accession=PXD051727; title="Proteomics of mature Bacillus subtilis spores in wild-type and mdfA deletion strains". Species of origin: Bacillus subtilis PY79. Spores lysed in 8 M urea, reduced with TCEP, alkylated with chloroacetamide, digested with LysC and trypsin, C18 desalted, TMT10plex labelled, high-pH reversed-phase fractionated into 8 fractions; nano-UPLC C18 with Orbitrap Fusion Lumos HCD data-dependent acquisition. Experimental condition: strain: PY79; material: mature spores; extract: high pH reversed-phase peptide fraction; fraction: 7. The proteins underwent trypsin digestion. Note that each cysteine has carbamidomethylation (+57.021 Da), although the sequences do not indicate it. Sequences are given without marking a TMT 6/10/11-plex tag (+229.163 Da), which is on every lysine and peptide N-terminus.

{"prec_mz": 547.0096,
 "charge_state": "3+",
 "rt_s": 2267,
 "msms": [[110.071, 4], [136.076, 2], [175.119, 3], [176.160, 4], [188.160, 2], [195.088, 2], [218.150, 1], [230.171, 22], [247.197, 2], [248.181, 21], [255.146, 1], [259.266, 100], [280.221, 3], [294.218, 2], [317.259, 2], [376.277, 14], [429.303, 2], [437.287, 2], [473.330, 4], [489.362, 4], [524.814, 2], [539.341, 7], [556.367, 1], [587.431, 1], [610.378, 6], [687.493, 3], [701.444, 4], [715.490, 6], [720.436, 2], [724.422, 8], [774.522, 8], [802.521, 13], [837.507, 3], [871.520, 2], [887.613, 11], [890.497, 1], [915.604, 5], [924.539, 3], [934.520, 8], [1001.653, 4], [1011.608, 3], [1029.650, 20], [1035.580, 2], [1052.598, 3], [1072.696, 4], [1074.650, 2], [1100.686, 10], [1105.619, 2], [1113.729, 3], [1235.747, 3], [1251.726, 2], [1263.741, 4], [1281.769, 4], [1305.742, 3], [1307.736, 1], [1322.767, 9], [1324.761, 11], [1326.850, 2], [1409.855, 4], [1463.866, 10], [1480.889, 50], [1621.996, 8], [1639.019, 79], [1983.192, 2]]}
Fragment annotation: 376.277 y1 | 539.341 y2 | 610.378 y3 | 724.422 y4 | 837.507 y5 | 924.539 y6 | 1052.598 y7 | 587.431 b1 | 294.218 b1²⁺ | 715.490 b2 | 802.521 b3 | 915.604 b4 | 1029.650 b5 | 1100.686 b6 | 1263.741 b7 | 1035.580 y7-NH3 | 687.493 a2 | 774.522 a3 | 887.613 a4 | 1001.653 a5 | 1072.696 a6 | 1639.019 precursor | 136.076 imm. Y | 230.171 cleaved tag
Ranked matches:
* KQSLNAYK (0.99)
Modifications: only the fixed ones
Molecular formula: C66[13C]12H130N15[15N]3O19
Calculated mass: 1638.0073 Da
Error: -0.2 ppm
From protein: N-acetyl-alpha-D-glucosaminyl L-malate deacetylase 1 (bshB1, P42981)
Position in protein: 171-178
Protein's organism: Bacillus subtilis